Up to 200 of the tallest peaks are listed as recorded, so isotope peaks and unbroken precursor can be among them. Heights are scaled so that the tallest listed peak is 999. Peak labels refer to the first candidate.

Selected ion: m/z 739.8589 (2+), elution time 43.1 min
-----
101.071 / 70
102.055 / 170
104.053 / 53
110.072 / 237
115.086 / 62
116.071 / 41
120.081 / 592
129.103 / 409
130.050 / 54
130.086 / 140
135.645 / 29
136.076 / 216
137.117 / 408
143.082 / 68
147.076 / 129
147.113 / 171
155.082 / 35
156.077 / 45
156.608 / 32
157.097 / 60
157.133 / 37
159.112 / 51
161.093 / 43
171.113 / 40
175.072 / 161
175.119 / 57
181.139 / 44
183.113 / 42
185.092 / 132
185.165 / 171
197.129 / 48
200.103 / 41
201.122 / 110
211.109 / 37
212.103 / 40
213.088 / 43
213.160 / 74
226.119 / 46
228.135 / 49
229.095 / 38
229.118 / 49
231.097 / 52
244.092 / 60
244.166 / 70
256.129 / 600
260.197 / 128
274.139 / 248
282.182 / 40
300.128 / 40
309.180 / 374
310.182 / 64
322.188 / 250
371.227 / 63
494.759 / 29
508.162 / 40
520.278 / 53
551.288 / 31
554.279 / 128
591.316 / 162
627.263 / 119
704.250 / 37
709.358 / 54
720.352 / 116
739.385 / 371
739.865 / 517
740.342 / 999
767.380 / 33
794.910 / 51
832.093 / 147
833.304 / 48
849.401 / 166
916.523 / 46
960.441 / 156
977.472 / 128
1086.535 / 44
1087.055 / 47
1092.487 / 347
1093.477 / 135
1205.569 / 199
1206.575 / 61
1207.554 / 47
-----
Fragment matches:
m/z 147.113: y1+
m/z 260.197: y2+
m/z 520.278: y4+
m/z 591.316: y5+
m/z 720.352: y6+
m/z 849.401: y7+
m/z 1092.487: y9+
m/z 1205.569: y10+
m/z 175.072: b2+
m/z 274.139: b3+
m/z 129.103: y1-H2O+
m/z 130.086: y1-NH3+
m/z 371.227: y3-H2O+
m/z 960.441: y8-NH3+
m/z 256.129: b3-H2O+
m/z 147.076: a2+
m/z 101.071: immonium Q
m/z 102.055: immonium E
m/z 104.053: immonium M
m/z 1206.575: y10+ iso1
Assignment: SSVLDQEEAMEIK
Probability: 99%
Modifications: none; Molecular formula: C61H103N15O25S; Monoisotopic mass: 1477.6970 Da; Error: +4.2 ppm; Matched intensity: 34%; Bonds covered: 9 of 12; Protein: TP53-binding protein 1 (TP53BP1, Q12888); Organism: Homo sapiens; Order taken from the database: D5-Q6, M10-E11

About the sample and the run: The sample material stems from Homo sapiens. Experimental condition: strain: MCF-7; material: cell lysate; method: SILAC, Q Exactive; silac pair: MCF-7 vs MCF-7 control. Acquired with HCD fragmentation.